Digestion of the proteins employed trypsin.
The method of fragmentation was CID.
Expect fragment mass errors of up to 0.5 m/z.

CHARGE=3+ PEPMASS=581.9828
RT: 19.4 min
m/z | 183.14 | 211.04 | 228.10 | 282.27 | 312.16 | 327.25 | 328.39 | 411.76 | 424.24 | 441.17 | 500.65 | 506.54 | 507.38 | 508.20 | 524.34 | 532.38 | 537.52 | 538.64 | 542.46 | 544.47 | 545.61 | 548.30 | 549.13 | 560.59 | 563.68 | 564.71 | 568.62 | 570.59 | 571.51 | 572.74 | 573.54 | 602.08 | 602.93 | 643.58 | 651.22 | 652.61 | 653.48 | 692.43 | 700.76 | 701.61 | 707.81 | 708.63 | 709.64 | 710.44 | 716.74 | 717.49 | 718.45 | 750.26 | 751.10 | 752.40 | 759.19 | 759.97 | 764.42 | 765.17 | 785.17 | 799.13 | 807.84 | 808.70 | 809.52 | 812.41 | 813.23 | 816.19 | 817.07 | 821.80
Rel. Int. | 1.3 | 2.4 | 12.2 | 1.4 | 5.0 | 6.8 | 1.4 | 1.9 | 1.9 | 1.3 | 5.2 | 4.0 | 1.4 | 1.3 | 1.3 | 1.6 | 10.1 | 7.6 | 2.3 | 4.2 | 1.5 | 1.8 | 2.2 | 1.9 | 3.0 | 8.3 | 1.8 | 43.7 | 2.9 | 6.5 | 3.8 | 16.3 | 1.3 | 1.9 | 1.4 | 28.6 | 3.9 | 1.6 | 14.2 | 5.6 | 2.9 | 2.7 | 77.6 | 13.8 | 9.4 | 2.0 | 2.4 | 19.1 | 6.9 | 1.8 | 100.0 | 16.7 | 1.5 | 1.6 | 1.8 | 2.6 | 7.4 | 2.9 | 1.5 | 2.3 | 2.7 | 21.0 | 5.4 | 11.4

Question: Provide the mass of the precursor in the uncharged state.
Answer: Take the m/z, subtract 1.00728, multiply what remains by 3, and you get 1742.927 Da.

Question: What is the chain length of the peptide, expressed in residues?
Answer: 16 residues long.

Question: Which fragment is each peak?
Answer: 544.47: y(5), 718.45: y(7), 537.52: y(10)++, 602.08: y(11)++, 652.61: y(12)++, 709.64: y(13)++, 759.19: y(14)++, 816.19: y(15)++, 228.10: b(2), 542.46: b(5), 700.76: b(13)++ or y(13)-H2O++, 750.26: y(14)-H2O++ or y(14)-NH3++, 545.61: y(5) iso1

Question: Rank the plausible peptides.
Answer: INVNTENQISSAKAVR (0.99)

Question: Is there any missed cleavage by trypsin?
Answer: Missed sites: 1, after K13.

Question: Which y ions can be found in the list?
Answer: y5, y7, y10, y11, y12, y13, y14 and y15.

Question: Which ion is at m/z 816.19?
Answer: The ion y(15)++ accounts for m/z 816.19: the last 15 residues (NVNTENQISSAKAVR), charge 2+.